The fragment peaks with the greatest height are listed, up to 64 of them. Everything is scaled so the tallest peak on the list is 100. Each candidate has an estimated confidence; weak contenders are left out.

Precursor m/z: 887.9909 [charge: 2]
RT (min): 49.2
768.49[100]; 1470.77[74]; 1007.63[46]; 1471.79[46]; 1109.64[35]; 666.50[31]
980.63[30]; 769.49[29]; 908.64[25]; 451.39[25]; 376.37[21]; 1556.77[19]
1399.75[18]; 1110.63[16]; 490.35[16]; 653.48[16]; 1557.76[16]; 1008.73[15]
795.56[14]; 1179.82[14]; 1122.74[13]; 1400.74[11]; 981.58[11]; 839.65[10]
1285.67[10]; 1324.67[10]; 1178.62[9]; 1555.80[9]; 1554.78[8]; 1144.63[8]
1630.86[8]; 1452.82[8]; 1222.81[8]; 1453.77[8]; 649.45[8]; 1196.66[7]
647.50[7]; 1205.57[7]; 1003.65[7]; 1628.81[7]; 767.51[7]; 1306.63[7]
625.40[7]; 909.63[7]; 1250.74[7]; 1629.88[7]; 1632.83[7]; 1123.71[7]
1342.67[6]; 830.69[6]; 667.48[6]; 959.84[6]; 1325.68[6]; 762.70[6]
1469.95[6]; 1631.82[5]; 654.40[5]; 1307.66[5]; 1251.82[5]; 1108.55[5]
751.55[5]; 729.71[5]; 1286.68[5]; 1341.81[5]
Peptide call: (+304.21)-ANYDVLESQK(+304.21)
Probability: 99%
Mass error: -2.8 ppm; Intensity explained: 62%; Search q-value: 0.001; Protein match: 26S proteasome non-ATPase regulatory subunit 9 (Psmd9, Q9WTV5); Residues: 39-48; Observed mass: 1773.967 Da
Marked peaks:
376.37,b1
451.39,y1
490.35,b2
625.40,a3
649.45,y3-NH3
653.48,b3
654.40,b3 M+1
666.50,y3
667.48,y3 M+1
751.55,b4-NH3
768.49,b4
769.49,b4 M+1
795.56,y4
908.64,y5
909.63,y5 M+1
980.63,b6
981.58,b6 M+1
1007.63,y6
1008.73,y6 M+1
1109.64,b7
1110.63,b7 M+1
1122.74,y7
1123.71,y7 M+1
1178.62,b8-H2O
1196.66,b8
1285.67,y8
1286.68,y8 M+1
1306.63,b9-H2O
1324.67,b9
1325.68,b9 M+1
1399.75,y9
1400.74,y9 M+1

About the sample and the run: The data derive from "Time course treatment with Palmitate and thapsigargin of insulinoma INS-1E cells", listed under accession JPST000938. In terms of species, the sample is from Rattus rattus. Conditions of this sample: material: INS-1E insulinoma cells; strain: INS-1E. The digest was prepared with trypsin. Fragmentation: CID; instrument: LTQ Orbitrap Velos. The fragment scans are low resolution (about ±0.5 m/z).